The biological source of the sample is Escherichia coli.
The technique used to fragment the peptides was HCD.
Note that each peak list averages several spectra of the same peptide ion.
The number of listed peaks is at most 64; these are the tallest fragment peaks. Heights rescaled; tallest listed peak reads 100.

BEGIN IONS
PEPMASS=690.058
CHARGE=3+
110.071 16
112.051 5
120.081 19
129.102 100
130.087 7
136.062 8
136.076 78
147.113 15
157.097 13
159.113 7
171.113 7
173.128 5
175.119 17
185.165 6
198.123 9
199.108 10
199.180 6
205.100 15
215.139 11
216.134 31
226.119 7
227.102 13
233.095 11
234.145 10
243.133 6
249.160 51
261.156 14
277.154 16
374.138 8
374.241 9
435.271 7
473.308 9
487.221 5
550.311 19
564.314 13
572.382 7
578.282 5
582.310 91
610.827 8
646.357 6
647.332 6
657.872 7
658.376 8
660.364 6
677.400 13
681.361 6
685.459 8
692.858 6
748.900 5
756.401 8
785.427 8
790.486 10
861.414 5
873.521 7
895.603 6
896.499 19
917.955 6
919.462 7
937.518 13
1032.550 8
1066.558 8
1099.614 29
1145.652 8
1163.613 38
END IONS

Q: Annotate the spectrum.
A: immonium H (110.071); y1-H2O (129.102); y1-NH3 (130.087); immonium Y (136.076); y1 (147.113); a2 (249.160); y2 (261.156); b2 (277.154); y3 (374.241); y4 (473.308); y5 (572.382); b10-H2O++ (578.282); y12++ (677.400); y6 (685.459); b13++ (748.900); y8 (895.603); y16++ (896.499)

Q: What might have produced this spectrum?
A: YLSLTHHAYSPLLVVINK
Posterior probability: 99%
Alternative assignments: none found

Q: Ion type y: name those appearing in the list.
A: y1, y2, y3, y4, y5, y6, y8, y12 and y16.

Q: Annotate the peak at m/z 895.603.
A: mz=895.603; ion=y8; description=the last 8 residues (PLLVVINK), charge 1+

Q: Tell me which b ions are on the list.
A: b2 and b13.